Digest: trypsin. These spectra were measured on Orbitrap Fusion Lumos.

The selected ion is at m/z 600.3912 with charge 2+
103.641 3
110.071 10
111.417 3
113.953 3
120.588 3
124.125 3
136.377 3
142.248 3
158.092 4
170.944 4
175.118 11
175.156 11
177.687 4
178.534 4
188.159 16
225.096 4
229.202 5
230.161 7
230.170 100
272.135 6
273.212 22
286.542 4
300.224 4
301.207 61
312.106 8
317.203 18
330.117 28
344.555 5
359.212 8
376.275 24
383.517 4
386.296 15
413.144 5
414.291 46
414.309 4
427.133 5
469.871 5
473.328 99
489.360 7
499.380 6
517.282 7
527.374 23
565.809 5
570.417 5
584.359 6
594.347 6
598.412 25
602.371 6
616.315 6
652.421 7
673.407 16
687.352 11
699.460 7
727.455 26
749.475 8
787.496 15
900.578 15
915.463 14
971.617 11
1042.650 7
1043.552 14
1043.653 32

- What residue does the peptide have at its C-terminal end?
  Lysine, symbol K.

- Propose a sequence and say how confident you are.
  (tmt)-ALLAEPK(tmt)
P(correct): 99%
Close rivals: none found

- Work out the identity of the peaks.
  230.170 = intact tag, 473.328 = y2, 301.207 = b1, 414.291 = b2, 727.455 = b5, 598.412 = b4, 376.275 = y1, 527.374 = b3, 273.212 = a1, 673.407 = y4, 386.296 = a2, 699.460 = a5, 602.371 = y3, 584.359 = y3-H2O, 499.380 = a3, 570.417 = a4

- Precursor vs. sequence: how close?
  Calc. m/z 600.3918, error -1.0 ppm.

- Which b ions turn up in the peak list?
  b1, b2, b3, b4 and b5.

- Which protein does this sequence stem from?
  RNA-binding protein 45 (Rbm45, Q8BHN5), residues 187 to 193.

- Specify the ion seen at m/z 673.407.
  Assignment for m/z 673.407: y4, i.e. the last 4 residues (AEPK), charge 1+.